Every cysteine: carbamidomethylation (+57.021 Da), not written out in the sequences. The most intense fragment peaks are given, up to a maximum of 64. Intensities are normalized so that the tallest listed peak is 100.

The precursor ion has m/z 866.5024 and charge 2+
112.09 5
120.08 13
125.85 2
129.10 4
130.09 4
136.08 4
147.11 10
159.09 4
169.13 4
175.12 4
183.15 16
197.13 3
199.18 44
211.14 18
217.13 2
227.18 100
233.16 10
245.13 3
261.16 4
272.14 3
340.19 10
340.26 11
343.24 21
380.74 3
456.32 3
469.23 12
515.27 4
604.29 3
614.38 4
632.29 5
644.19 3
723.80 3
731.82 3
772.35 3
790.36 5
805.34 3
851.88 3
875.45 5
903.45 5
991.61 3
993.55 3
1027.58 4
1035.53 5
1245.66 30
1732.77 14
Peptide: ILIFPLEEYSALPVK
Confidence: 0.99
Modified residues: none | Chemical formula: C85H134N16O22 | Monoisotopic mass: 1730.9859 Da | Error: +2.5 ppm | Intensity explained: 80% | Bond coverage: 8 of 14 | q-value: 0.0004 | From protein: Uncharacterized protein (TPE_1948, S5ZP78) | Residues: 490-504
Ion assignments:
* 120.08 = immonium F
* 129.10 = y1-H2O+
* 130.09 = y1-NH3+
* 136.08 = immonium Y
* 147.11 = y1+
* 169.13 = PV-CO internal
* 183.15 = PL-CO internal
* 197.13 = PV internal
* 199.18 = a2+
* 211.14 = PL internal
* 217.13 = FP-CO internal
* 227.18 = b2+
* 233.16 = IF-CO internal
* 245.13 = FP internal
* 261.16 = IF internal
* 340.19 = PLE internal
* 340.26 = b3+
* 343.24 = y3+
* 456.32 = y4+
* 469.23 = PLEE internal
* 614.38 = y6+
* 632.29 = PLEEY internal
* 1035.53 = y9+
* 1245.66 = y11+

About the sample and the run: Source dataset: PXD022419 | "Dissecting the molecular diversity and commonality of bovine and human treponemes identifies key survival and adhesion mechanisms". Sample details: organism: Treponema pedis; material: cell pellet. Enzyme used for proteolysis: trypsin. The measurements were made on Q Exactive.